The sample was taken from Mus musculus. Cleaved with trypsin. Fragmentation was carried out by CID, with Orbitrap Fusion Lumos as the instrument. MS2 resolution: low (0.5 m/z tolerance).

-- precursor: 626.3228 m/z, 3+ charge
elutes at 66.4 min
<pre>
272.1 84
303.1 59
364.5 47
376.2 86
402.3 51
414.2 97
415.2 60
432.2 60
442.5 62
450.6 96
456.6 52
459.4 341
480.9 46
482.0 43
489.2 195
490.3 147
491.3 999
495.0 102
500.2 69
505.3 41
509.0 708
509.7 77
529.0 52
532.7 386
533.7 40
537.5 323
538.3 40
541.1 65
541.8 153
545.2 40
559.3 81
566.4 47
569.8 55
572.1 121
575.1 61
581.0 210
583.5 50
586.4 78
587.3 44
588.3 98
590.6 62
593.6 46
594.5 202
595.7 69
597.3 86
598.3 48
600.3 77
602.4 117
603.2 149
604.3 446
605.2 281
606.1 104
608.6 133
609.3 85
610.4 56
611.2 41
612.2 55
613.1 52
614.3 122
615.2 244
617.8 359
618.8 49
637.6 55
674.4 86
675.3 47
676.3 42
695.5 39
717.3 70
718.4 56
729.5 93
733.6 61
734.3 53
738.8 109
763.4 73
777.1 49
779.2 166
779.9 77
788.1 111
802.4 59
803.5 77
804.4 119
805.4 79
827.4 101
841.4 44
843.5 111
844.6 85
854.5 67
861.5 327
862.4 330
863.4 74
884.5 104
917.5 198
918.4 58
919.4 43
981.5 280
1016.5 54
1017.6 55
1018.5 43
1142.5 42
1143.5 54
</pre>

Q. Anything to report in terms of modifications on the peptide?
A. Yes. To be listed: a TMT 6/10/11-plex tag on the N-terminus.

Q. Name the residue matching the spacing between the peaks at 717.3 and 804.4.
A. Here the gap is 87.1, a match for serine (S) with its residue mass of 87.0.

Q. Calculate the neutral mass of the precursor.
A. Applying (m/z − 1.00728) × 3 yields 1875.947 Da.

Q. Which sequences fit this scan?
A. [+229.1629]-GQTSAQDVGSLDSVQR (99%)

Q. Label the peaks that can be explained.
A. 509.0 b8(2+), 604.3 y5, 459.4 b7(2+), 861.5 y8, 537.5 b9(2+), 581.0 b10(2+), 917.5 b7, 489.2 y4, 603.2 b4, 804.4 y7, 602.4 y11(2+), 788.1 b14(2+), 729.5 b13-18(2+), 674.4 b5, 805.4 y7+i, 717.3 y6, 802.4 b6, 918.4 b7+i, 1016.5 b8, 402.3 y3, 675.3 b5+i, 480.9 y9(2+), 1142.5 b10-18

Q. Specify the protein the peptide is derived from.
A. Epiplakin (Eppk1, Q8R0W0), residues 597 to 612.

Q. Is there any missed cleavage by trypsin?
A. No missed sites.

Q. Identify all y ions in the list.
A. y3, y4, y5, y6, y7, y8, y9 and y11.

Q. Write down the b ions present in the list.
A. b4, b5, b6, b7, b8, b9, b10 and b14.